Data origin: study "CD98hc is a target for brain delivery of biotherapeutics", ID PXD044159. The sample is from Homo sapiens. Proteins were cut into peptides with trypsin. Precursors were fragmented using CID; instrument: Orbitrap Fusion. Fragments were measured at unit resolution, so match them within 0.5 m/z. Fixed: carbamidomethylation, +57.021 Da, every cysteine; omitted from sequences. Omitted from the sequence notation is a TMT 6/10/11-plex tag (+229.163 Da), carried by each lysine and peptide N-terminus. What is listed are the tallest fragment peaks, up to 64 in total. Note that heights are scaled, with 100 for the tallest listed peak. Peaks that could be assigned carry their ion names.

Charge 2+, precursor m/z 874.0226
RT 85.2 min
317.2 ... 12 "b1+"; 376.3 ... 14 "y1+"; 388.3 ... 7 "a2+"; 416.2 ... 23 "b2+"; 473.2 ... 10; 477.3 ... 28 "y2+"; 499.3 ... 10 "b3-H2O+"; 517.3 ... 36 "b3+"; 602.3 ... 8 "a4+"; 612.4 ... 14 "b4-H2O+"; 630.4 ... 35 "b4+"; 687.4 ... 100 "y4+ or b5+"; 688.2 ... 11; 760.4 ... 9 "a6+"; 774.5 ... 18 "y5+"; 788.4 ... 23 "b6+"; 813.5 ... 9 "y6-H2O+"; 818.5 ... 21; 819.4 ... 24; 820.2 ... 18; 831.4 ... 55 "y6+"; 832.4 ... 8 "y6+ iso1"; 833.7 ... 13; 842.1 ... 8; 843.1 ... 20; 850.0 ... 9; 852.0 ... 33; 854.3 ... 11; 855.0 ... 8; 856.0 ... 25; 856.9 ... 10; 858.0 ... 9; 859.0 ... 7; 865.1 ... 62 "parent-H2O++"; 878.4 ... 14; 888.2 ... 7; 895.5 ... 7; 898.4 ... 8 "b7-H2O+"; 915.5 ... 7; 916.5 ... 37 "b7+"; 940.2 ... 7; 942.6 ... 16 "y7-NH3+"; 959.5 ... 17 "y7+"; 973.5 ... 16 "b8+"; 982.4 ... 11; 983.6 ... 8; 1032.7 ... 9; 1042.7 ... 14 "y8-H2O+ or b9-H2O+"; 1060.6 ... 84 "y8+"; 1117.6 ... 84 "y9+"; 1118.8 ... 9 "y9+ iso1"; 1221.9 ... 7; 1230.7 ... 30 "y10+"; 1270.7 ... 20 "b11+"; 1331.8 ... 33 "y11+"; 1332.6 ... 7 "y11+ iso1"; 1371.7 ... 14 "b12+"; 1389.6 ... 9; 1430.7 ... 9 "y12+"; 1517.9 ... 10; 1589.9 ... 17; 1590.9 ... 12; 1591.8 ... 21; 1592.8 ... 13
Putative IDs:
* SVTLGTQGSPITK | 0.99
Elemental formula: C71[13C]8H137N17[15N]2O24; Mass error: +0.8 ppm; Matched intensity: 69%; Taxon: Homo sapiens; Order not fixed by the main ion series: S9-I11